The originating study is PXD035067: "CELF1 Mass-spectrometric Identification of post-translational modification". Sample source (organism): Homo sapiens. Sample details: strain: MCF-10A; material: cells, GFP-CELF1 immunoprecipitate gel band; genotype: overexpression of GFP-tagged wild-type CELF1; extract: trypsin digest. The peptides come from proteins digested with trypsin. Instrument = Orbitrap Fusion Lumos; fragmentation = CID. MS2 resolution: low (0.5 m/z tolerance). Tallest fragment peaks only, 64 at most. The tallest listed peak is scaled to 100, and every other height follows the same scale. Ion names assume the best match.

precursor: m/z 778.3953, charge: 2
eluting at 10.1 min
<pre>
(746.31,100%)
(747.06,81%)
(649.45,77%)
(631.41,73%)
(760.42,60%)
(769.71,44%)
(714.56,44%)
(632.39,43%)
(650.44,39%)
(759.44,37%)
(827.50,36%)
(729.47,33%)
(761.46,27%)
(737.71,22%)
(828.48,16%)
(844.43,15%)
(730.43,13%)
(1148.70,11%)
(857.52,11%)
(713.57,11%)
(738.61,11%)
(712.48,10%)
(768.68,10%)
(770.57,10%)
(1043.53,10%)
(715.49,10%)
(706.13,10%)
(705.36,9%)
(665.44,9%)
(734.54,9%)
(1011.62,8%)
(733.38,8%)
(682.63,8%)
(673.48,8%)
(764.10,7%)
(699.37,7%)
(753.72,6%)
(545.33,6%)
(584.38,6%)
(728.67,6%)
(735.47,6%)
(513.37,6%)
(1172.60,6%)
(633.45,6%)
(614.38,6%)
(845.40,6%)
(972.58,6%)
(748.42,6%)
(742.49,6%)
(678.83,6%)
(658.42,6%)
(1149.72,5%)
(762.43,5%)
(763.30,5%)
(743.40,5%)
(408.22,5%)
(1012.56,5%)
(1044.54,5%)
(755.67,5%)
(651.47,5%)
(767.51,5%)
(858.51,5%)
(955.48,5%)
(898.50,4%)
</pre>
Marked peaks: 408.22: y3, 545.33: y4, 658.42: y5, 729.47: y6, 844.43: y7, 972.58: y8, 1043.53: y9, 1172.60: y10, 714.56: y13 2+, 513.37: b5, 584.38: b6, 712.48: b7, 827.50: b8, 898.50: b9, 1011.62: b10, 1148.70: b11, 955.48: y8-NH3, 705.36: b13 2+ or y13-H2O 2+, 769.71: parent-H2O 2+, 730.43: y6 isotope, 828.48: b8 isotope, 845.40: y7 isotope, 1012.56: b10 isotope, 1044.54: y9 isotope, 1149.72: b11 isotope
Peptide call: KAALEAQN[Deamidated]ALHNM[Oxidation]K
Match probability: 98%
Chemical formula: C65H110N20O22S | Mass error: -4.1 ppm | Bond coverage: 9 of 13 | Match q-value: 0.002 | From protein: CUGBP Elav-like family member 1 (CELF1, Q92879) | Residues: 70-83 | Order not shown by the fragments: A2-L4, N12-K14